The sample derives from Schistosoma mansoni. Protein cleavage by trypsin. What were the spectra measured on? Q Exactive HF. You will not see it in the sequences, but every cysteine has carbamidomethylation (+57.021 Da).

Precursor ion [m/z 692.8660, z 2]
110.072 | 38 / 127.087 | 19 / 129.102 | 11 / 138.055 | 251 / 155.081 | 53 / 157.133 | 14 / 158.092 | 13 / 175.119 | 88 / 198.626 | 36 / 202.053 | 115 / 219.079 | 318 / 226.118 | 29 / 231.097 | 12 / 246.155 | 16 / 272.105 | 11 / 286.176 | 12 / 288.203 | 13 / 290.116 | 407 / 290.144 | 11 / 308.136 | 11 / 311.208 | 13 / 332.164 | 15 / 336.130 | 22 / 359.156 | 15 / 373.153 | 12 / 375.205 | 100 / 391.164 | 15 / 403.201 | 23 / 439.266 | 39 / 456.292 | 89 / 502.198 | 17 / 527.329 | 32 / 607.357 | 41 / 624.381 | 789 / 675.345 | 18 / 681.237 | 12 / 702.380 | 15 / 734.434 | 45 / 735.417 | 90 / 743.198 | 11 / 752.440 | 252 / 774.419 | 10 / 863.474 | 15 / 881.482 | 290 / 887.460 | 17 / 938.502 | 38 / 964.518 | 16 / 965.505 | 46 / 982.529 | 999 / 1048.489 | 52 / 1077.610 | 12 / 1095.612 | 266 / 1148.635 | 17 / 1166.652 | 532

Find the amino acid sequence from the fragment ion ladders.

The 2+ precursor at m/z 692.8660 corresponds to a neutral mass of 1383.717 Da.

y series, C-terminal end first, starting from the mass of water plus a proton (19.018):
y1 175.119: +156.101 = R
y2 246.155: +71.036 = A
y4 456.292: +210.137 = a gap that may be L/I + P (this step gives no order)
y5 527.329: +71.037 = A
y6 624.381: +97.052 = P
y7 752.440: +128.059 = Q
y8 881.482: +129.042 = E
y9 982.529: +101.047 = T
y10 1095.612: +113.083 = L/I
y11 1166.652: +71.040 = A
From the last y ion to the intact peptide (MH+): 218.07 = a gap that may be A + M(+15.99), or M + S (this step gives no order)

Start at 1.007 (a proton) and follow the b series from the N-terminus:
b2 219.079: +218.072 = a gap that may be A + M(+15.99), or M + S (this step gives no order)
b3 290.116: +71.037 = A
b4 403.201: +113.085 = L/I

What the steps support is <218.072>ALTEQPA<210.137>AR; they leave the rest open. Read L as L or I.

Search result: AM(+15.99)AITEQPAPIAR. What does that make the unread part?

218.072: AM(+15.99), 218.073 by calculation
210.137: PI, 210.137 by calculation
Peptide mass: 1383.718 Da (calculated).

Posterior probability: 0.99
Peaks accounted for:
mz,ion
155.081,b2-CH4SO
158.092,y1-NH3
175.119,y1
219.079,b2
226.118,b3-CH4SO
231.097,int. TE
246.155,y2
272.105,b3-H2O
286.176,int. AIT
290.116,b3
332.164,int. M(+15.99)AI
359.156,int. TEQ
375.205,a4
403.201,b4
439.266,y4-NH3
456.292,y4
527.329,y5
607.357,y6-NH3
624.381,y6
735.417,y7-NH3
752.440,y7
863.474,y8-H2O
881.482,y8
964.518,y9-H2O
965.505,y9-NH3
982.529,y9
1077.610,y10-H2O
1095.612,y10
1148.635,y11-H2O
1166.652,y11